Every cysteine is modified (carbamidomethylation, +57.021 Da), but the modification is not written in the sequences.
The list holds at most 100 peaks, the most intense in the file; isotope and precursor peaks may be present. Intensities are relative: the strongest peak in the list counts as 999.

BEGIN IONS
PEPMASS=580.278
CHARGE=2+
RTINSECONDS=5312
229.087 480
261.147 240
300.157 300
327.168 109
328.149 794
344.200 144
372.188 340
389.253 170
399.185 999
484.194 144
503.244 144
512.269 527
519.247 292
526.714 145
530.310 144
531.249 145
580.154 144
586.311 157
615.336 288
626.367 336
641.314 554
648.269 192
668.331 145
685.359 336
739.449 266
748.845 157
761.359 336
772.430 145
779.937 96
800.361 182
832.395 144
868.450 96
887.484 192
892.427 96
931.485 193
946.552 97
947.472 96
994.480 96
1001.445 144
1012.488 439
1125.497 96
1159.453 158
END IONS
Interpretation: FSANVM[Oxidation]M[Oxidation]SLK [0.60]
Peak identities: 519.247 (b5); 648.269 (b6-18); 994.480 (y9-18); 1012.488 (y9)

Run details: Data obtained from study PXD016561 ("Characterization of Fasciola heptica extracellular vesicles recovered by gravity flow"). The sample was taken from Fasciola hepatica. The protease used was trypsin.